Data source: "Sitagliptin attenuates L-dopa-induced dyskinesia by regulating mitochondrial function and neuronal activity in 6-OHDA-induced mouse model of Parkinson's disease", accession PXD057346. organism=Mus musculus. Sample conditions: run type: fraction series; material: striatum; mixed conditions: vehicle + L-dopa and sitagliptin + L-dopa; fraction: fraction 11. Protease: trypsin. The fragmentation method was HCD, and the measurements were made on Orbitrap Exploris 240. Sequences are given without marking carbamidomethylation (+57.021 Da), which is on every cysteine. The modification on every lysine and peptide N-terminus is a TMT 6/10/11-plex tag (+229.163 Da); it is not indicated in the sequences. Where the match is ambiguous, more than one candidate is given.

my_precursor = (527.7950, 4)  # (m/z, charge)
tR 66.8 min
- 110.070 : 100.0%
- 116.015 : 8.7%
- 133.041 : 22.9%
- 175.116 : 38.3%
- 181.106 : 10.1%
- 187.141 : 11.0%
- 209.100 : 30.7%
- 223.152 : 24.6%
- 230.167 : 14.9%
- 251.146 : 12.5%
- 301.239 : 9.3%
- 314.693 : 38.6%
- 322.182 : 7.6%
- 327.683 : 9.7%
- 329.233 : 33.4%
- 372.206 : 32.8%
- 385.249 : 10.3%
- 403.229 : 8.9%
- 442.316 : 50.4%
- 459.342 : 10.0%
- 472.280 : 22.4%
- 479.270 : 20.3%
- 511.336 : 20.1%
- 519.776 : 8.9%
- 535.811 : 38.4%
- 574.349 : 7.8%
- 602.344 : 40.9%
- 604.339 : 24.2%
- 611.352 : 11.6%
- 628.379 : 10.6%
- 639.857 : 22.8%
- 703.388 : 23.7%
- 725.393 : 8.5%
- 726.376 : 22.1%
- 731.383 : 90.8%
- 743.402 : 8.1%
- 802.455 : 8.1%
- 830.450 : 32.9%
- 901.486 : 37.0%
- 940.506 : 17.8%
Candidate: VICEVAHITLDRSPLR
ID confidence: secure, 99%
Elemental formula: C89[13C]4H159N26[15N]O26S
Mass error: -12.6 ppm
Matched intensity: 94%
Cleavages seen: 13 of 15
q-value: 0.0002
Precursor neutral mass: 2107.151 Da
Stretches of unproven order: T9-L10, P14-L15
Fragment assignments: 175.116 y1; 385.249 y3; 472.280 y4; 628.379 y5; 314.693 y5^2; 743.402 y6; 372.206 y6^2; 479.270 y8^2; 535.811 y9^2; 604.339 y10^2; 403.229 y10^3; 639.857 y11^2; 329.233 b1; 442.316 b2; 602.344 b3; 731.383 b4; 830.450 b5; 901.486 b6; 519.776 b7^2; 611.352 y5-NH3; 725.393 y6-H2O; 726.376 y6-NH3; 940.506 y8-NH3; 301.239 a1; 574.349 a3; 802.455 a5; 703.388 precursor^3; 181.106 internal AH-CO; 209.100 internal AH; 223.152 internal HI-CO; 251.146 internal HI; 322.182 internal AHI; 110.070 imm(H); 133.041 imm(C(cam)); 230.167 tag ion